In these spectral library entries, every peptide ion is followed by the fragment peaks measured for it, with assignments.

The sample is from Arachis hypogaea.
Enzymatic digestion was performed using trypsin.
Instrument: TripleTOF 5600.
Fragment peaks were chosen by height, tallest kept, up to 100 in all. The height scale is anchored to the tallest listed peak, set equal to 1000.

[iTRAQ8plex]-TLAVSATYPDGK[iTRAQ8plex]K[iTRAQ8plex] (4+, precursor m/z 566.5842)
(110.071, 26) (131.082, 64)(SA-CO internal) (136.076, 439)(imm(Y))
(139.086, 23) (141.091, 43) (141.104, 45)
(143.101, 99) (143.119, 27) (145.105, 110)
(147.109, 79) (155.081, 26) (159.076, 28)(SA internal)
(159.109, 25) (161.112, 23) (169.098, 32)(VS-H2O internal)
(187.107, 27)(VS internal) (201.183, 337) (203.184, 141)
(205.191, 40) (213.086, 31)(PD internal) (219.194, 213)
(221.194, 59) (223.200, 24) (237.124, 92)
(240.135, 68) (242.114, 134)(SAT-H2O internal) (251.166, 23)
(260.123, 29)(SAT internal) (290.156, 21) (305.211, 97)(cleaved tag)
(355.143, 24) (362.229, 86) (362.243, 26)
(362.273, 22) (373.145, 23) (373.159, 23)
(377.176, 25) (377.193, 22) (388.244, 232)
(388.263, 62) (406.259, 286)(b1) (451.317, 240)(y1)
(473.328, 36) (475.318, 46) (491.342, 60)(a2)
(501.333, 138)(b2-H2O) (519.341, 596)(b2) (562.369, 46)
(562.390, 58)(a3) (572.369, 48)(b3-H2O) (576.355, 35)
(589.382, 29) (590.376, 1000) (590.379, 43)(b3)
(591.403, 43) (630.321, 24) (636.407, 36)
(636.432, 78) (636.453, 38) (658.399, 52)(y6++)
(661.448, 33)(a4) (689.427, 81) (689.447, 307)(b4)
(689.478, 50) (702.406, 28)(PDGK[iTRAQ8plex] internal) (720.410, 25)
(744.435, 23)(y8++) (751.446, 25) (758.432, 27)
(758.469, 257)(b5-H2O) (776.476, 113)(b5) (776.514, 33)
(777.463, 20) (778.948, 23)(y9-H2O++) (787.958, 38)(y9++)
(788.443, 20) (829.500, 22) (829.509, 43)(b6-H2O)
(847.511, 86)(b6) (848.514, 259) (849.489, 29)
(930.531, 23) (930.548, 254)(b7-H2O) (930.567, 24)
(931.511, 26) (931.530, 25) (934.533, 57)
(940.630, 191)(y3) (948.559, 21) (948.563, 68)(b7)
(1008.631, 22) (1055.656, 76)(y4) (1056.686, 24)
(1065.634, 20) (1093.613, 22)(b8-H2O) (1152.670, 20)
(1152.702, 34) (1152.710, 741)(y5) (1315.753, 89)
(1416.816, 83)(y7)
Estimated probability: 99%

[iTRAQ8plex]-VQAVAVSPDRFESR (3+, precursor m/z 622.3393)
(110.071, 161) (112.089, 94) (136.077, 139)
(138.038, 116) (141.097, 146) (143.099, 187)
(143.119, 149) (145.105, 131) (147.109, 130)
(157.099, 104) (158.095, 92)(y1-NH3) (159.104, 133)
(161.112, 86) (163.111, 124) (165.120, 63)
(171.112, 154) (172.106, 84) (175.118, 318)(y1)
(182.094, 63) (200.103, 121) (201.182, 300)
(203.182, 110) (211.109, 89) (219.195, 167)
(228.135, 188) (242.150, 78)(AVA internal) (245.126, 63)(y2-NH3)
(262.151, 771)(y2) (272.171, 81) (282.143, 110)
(299.172, 291)(QAV internal) (304.227, 89) (305.211, 149)(cleaved tag)
(314.156, 110) (327.172, 78) (352.154, 102)
(352.167, 89) (353.177, 53) (370.208, 65)(QAVA internal)
(404.278, 444)(b1) (404.298, 73) (451.309, 58)
(451.333, 59) (471.235, 65) (474.237, 58)
(532.333, 342) (532.336, 60)(b2) (532.358, 78)
(538.253, 154)(y4) (538.272, 97) (575.368, 55)
(575.390, 53)(a3) (603.354, 201) (603.379, 334)(b3)
(628.278, 54) (634.326, 57) (652.328, 63)
(677.326, 191)(y5-NH3) (694.370, 128)(y5) (694.379, 153)
(702.445, 209)(b4) (731.359, 84) (732.344, 86)
(749.366, 57) (773.480, 208)(b5) (792.353, 120)(y6-NH3)
(846.409, 112) (851.442, 54) (852.963, 58)
(889.408, 197)(y7-NH3) (889.442, 55) (906.447, 57)(y7)
(933.440, 81) (976.443, 246)(y8-NH3) (976.483, 81)
(1007.479, 73) (1032.510, 60) (1075.515, 60)(y9-NH3)
(1075.540, 70) (1092.545, 53)(y9) (1103.586, 53)
(1146.507, 60) (1146.543, 110)(y10-NH3) (1146.589, 125)
(1163.588, 94)(y10) (1262.641, 81)(y11) (1299.705, 65)
(1333.700, 83)(y12) (1444.681, 55) (1461.765, 167)(y13)
(1462.749, 73) (1560.810, 400) (1603.837, 94)
(1603.911, 68) (1705.896, 68) (1718.900, 137)
(1721.955, 67) (1722.885, 55) (1846.988, 55)
(1865.005, 1000)
Estimated probability: 99%

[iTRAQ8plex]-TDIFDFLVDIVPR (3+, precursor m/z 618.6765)
(103.054, 81) (145.102, 57) (147.111, 84)
(157.105, 49) (158.092, 107)(y1-NH3) (169.099, 49)
(175.118, 238)(y1) (185.117, 57) (185.167, 90)
(187.104, 59) (201.131, 73) (201.183, 115)
(215.111, 49) (219.199, 65) (229.119, 139)(DI internal)
(233.163, 89) (235.113, 131) (255.086, 106)
(255.148, 550)(y2-NH3) (259.099, 62) (263.103, 181)(FD internal)
(272.171, 435)(y2) (305.203, 51) (317.168, 32)
(328.180, 98) (328.199, 98) (354.217, 33)(y3-NH3)
(355.201, 34) (361.183, 32) (362.224, 33)
(368.157, 40) (371.236, 197)(y3) (376.183, 41)(DIF internal)
(388.242, 106) (396.210, 33) (406.257, 181)(b1)
(423.277, 40) (441.266, 49)(LVDI internal) (451.309, 57)
(475.259, 65) (484.317, 534)(y4) (484.338, 443)
(503.275, 113)(b2-H2O) (520.283, 114) (521.274, 1000)
(521.300, 398) (538.343, 43) (599.317, 41)
(599.355, 739)(y5) (605.355, 51) (606.371, 62)(a3)
(616.351, 41)(b3-H2O) (634.340, 116) (634.370, 551)(b3)
(634.405, 49) (673.409, 65) (698.397, 123)
(698.415, 428)(y6) (698.437, 238) (698.462, 49)
(753.437, 49)(a4) (781.400, 49) (781.442, 114)(b4)
(798.469, 40) (811.483, 73) (811.518, 41)(y7)
(811.544, 90) (812.505, 99) (829.497, 41)
(878.457, 53)(b5-H2O) (895.472, 48) (896.444, 598)
(896.472, 522)(b5) (896.504, 189) (897.435, 114)
(958.577, 41)(y8) (959.547, 75) (1015.558, 65)
(1016.537, 49) (1043.500, 173) (1043.557, 254)
(1044.520, 123) (1045.540, 33) (1073.587, 98)(y9)
(1073.623, 49) (1129.629, 24) (1139.574, 24)
(1142.646, 16) (1156.631, 103)(b7) (1220.662, 40)(y10)
(1370.705, 35)(b9) (1372.762, 16)
Estimated probability: 99%